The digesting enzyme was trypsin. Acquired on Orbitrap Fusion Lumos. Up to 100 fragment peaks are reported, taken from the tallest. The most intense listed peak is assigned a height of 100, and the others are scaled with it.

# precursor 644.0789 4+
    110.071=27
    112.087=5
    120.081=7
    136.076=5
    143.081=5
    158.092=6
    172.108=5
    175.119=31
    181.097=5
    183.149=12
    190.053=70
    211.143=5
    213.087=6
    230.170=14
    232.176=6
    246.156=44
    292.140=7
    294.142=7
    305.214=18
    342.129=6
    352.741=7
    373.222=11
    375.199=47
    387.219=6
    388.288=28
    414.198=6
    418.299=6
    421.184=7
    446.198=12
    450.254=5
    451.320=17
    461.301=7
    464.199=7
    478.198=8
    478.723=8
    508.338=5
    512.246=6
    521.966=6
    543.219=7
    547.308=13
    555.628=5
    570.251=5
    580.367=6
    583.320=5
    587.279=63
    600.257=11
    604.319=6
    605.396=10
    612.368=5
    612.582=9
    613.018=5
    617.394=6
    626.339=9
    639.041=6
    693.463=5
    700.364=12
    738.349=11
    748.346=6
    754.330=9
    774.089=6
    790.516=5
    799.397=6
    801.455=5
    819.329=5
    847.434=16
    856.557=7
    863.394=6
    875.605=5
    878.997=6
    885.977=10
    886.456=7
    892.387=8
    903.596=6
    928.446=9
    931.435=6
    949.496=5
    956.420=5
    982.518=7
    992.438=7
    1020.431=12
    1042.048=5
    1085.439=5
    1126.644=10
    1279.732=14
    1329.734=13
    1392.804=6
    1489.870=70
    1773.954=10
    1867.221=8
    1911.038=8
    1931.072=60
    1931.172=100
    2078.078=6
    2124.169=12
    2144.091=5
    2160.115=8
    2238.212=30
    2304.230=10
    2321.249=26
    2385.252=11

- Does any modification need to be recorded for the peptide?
  Yes, the following: acetylation on the N-terminus, oxidation on M1, oxidation on M2 and a TMTpro tag on K12.

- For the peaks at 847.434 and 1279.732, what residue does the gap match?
  Gap of 432.298 observed, consistent with residue mass 432.302 for lysine (K) with a TMTpro tag.

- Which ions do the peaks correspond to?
  175.119: y1 | 246.156: y2 | 375.199: y3 | 587.279: y5 | 294.142: y5++ | 700.364: y6 | 847.434: y7 | 1279.732: y8 | 1392.804: y9 | 1489.870: y10 | 190.053: b1 | 478.198: b8++ | 158.092: y1-NH3 | 570.251: y5-NH3 | 801.455: y11-NH3++ | 600.257: b5-CH4SO | 754.330: b7-CH4SO | 1020.431: b9-CH4SO | 292.140: internal PGH | 342.129: internal PDE | 421.184: internal PGHE | 693.463: internal LK(tmtpro)F | 790.516: internal PLK(tmtpro)F | 903.596: internal PLK(tmtpro)FL | 110.071: immonium H | 112.087: immonium R-NH3 | 120.081: immonium F | 305.214: intact tag

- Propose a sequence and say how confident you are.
  (ac)-M(ox)M(ox)NGRPGHEPLK(tmtpro)FLPDEAR
Estimated confidence: 99%

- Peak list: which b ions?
  b1 and b8.

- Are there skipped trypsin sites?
  The sequence shows 1: after K12.

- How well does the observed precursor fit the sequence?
  We calculate m/z 644.0786, so the error is +0.5 ppm.